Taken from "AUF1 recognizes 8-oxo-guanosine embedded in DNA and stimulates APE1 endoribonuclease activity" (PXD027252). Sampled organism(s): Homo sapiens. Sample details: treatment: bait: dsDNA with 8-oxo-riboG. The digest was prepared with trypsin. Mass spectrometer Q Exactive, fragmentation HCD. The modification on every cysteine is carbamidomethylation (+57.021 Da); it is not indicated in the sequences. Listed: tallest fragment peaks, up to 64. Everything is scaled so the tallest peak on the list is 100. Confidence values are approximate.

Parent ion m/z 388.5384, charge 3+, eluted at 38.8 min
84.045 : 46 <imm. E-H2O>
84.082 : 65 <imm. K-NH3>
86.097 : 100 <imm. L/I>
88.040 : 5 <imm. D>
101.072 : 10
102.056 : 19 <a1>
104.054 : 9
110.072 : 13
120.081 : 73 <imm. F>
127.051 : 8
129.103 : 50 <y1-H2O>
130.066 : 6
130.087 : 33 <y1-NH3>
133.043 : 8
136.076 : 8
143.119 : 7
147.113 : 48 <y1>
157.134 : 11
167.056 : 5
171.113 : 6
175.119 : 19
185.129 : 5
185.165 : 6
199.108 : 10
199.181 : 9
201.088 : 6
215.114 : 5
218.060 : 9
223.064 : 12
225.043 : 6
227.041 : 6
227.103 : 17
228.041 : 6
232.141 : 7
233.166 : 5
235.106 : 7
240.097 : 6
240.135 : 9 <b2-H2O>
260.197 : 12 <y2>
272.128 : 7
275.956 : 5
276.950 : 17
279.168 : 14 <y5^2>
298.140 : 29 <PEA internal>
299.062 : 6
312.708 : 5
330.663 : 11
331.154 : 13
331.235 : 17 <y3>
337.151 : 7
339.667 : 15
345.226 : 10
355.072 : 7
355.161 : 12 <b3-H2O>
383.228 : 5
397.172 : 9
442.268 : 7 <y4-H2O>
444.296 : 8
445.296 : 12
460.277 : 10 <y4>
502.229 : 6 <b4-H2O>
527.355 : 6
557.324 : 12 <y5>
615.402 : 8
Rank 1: EKDFSPEALK (almost certain)
Elemental formula: C52H82N12O18
Monoisotopic mass: 1162.5870 Da
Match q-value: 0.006
Protein's organism: Homo sapiens
Order taken from the database: E1-S5